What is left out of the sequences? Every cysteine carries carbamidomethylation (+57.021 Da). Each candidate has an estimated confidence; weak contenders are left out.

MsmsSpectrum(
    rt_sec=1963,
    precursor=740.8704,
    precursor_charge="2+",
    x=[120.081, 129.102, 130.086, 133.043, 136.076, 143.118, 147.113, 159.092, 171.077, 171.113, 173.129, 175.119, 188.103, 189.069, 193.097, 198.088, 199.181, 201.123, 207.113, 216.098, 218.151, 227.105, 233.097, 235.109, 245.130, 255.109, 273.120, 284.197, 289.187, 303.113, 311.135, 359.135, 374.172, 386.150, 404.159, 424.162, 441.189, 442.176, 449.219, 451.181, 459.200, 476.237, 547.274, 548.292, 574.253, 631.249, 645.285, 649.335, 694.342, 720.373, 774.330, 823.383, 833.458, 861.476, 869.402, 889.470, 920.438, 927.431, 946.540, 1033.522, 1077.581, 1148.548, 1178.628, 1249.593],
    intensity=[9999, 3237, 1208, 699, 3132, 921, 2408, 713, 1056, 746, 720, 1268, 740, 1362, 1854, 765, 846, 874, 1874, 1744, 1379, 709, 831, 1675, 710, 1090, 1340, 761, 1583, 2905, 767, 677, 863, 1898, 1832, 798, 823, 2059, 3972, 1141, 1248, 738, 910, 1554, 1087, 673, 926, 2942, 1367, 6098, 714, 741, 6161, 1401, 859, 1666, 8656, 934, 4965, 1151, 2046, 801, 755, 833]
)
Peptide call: MGNTMLLATVCAAK 0.99
Mods: only the fixed ones
Precursor error: +1.0 ppm
Intensity explained: 44%
Bond coverage: 12 of 13
Residues the ladder does not order: M1-G2
Assignments:
147.113: y1
218.151: y2
289.187: y3
449.219: y4
548.292: y5
649.335: y6
720.373: y7
833.458: y8
946.540: y9
1077.581: y10
1178.628: y11
189.069: b2
303.113: b3
404.159: b4
129.102: y1-H2O
130.086: y1-NH3
201.123: y2-NH3
386.150: b4-H2O
255.109: internal GNT-H2O
273.120: internal GNT
133.043: immonium C(cam)

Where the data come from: Proteolytic enzyme: trypsin. Fragmentation: HCD; instrument: Q Exactive HF.